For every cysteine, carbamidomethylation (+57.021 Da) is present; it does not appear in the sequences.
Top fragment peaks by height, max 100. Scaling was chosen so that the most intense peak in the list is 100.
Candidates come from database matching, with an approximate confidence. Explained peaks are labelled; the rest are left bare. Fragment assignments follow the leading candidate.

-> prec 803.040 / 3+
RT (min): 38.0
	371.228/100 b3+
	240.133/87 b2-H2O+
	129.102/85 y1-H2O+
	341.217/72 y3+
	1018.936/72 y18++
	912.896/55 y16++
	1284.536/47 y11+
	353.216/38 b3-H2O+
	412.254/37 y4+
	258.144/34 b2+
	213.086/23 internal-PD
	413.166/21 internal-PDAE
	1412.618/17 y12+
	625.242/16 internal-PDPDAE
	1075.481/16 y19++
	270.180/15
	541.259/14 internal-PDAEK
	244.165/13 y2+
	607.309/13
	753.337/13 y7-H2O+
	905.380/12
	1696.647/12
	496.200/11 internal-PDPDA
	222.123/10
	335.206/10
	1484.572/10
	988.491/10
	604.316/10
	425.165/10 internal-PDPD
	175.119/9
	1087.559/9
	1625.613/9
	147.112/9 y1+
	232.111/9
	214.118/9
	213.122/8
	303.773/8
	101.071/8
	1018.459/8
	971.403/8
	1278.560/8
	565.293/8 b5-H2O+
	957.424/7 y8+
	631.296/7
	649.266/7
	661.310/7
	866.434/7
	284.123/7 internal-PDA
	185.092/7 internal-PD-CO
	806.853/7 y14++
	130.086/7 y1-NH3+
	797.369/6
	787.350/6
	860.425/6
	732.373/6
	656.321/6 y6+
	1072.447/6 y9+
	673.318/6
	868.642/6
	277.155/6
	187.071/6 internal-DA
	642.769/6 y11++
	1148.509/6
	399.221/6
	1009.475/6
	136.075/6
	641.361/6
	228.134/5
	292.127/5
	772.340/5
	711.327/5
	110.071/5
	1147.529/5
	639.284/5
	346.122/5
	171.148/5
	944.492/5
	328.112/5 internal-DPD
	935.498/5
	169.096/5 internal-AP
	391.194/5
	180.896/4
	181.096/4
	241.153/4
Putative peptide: EKIPDPDAEKPDDWDEDAPPK
Confidence: near certain, 99%
Chemical formula: C105H155N25O40 | Calculated mass: 2406.0863 Da | Share of listed intensity explained: 70% | Bond coverage: 13 of 20 | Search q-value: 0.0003 | Protein match: Calnexin-like (LOC116292589, A0A6P8HHA9) | Location: 307-327 | Measured neutral mass: 2406.098 Da
Further peaks fit a co-eluting peptide: KLDGQVNTM(ox)QEELDEAENEAK (3+), giving b6+ 641.361, y6+ 661.310, y8+ 905.380, y9+ 1018.459

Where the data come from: Organism: Actinia fragacea. Sample details: material: nematocysts; extract: SDT buffer protein extract, trypsin digest. Enzyme: trypsin. Instrument | Q Exactive HF.